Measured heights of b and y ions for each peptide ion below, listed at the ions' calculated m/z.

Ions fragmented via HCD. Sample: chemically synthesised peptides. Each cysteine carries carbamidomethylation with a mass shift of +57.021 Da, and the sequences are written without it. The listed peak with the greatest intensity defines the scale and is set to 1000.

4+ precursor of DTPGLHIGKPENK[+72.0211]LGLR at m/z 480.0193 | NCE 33
  175.119  255 [y1]
  217.082  344 [b2]
  288.203  67 [y2]
  329.716  16 [y5^2+]
  345.224  618 [y3]
  451.259  33 [y7^2+]
  458.309  523 [y4]
  478.612  533 [y12^3+]
  499.785  560 [y8^2+]
  516.307  81 [y13^3+]
  535.314  241 [y14^3+]
  563.833  69 [y9^2+]
  567.665  1000 [y15^3+]
  592.343  342 [y10^2+]
  648.885  330 [y11^2+]
  658.425  166 [y5]
  717.415  307 [y12^2+]
  772.468  343 [y6]
  773.957  26 [y13^2+]
  802.468  114 [y14^2+]
  901.510  196 [y7]
  901.518  196 [y16^2+]
  998.563  928 [y8]
  1126.658  25 [y9]
  1183.679  238 [y10]
  1296.763  66 [y11]

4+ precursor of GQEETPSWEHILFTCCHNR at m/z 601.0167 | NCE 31
  175.119  195 [y1]
  186.087  1000 [b2]
  213.614  46 [y3^2+]
  283.115  8 [y6^3+]
  289.162  185 [y2]
  293.629  112 [y4^2+]
  315.130  101 [b3]
  373.645  78 [y5^2+]
  424.169  190 [y6^2+]
  426.221  203 [y3]
  444.173  63 [b4]
  496.227  17 [y11^3+]
  497.703  134 [y7^2+]
  554.245  173 [y8^2+]
  558.254  49 [y12^3+]
  586.251  156 [y4]
  587.265  154 [y13^3+]
  591.247  8 [b10^2+]
  610.787  38 [y9^2+]
  619.615  640 [y14^3+]
  642.273  16 [b6]
  653.298  219 [y15^3+]
  679.316  278 [y10^2+]
  739.326  5 [y17^3+]
  743.838  175 [y11^2+]
  746.282  161 [y5]
  777.865  26 [b13^2+]
  836.877  143 [y12^2+]
  847.330  302 [y6]
  880.393  286 [y13^2+]
  908.404  8 [b15^2+]
  928.920  538 [y14^2+]
  979.443  109 [y15^2+]
  994.398  350 [y7]
  1107.482  238 [y8]
  1108.486  157 [y17^2+]
  1220.566  150 [y9]
  1294.570  3 [b11]
  1357.625  41 [y10]
  1486.668  5 [y11]

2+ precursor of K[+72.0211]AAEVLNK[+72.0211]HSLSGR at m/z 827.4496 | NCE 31
  175.119  362 [y1]
  232.140  167 [y2]
  272.160  601 [b2]
  319.172  383 [y3]
  343.198  1000 [b3]
  428.735  14 [y7^2+]
  432.257  228 [y4]
  472.240  694 [b4]
  485.757  34 [y8^2+]
  519.289  766 [y5]
  542.299  77 [y9^2+]
  571.309  151 [b5]
  591.833  75 [y10^2+]
  656.347  909 [y6]
  656.354  909 [y11^2+]
  684.393  79 [b6]
  691.873  304 [y12^2+]
  727.392  150 [y13^2+]
  740.394  52 [b13^2+]
  798.436  82 [b7]
  856.464  282 [y7]
  970.506  749 [y8]
  998.552  128 [b8]
  1083.591  907 [y9]
  1135.611  136 [b9]
  1182.659  237 [y10]
  1222.643  3 [b10]
  1311.702  260 [y11]
  1335.727  39 [b11]
  1382.739  524 [y12]
  1453.776  164 [y13]

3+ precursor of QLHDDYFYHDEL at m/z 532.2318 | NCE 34
  132.102  680 [y1]
  242.150  72 [b2]
  305.135  124 [b5^2+]
  379.209  302 [b3]
  412.185  113 [y6^2+]
  494.236  165 [b4]
  513.230  1000 [y4]
  609.263  534 [b5]
  610.262  152 [b9^2+]
  676.294  694 [y5]
  772.326  642 [b6]
  823.362  429 [y6]
  919.394  137 [b7]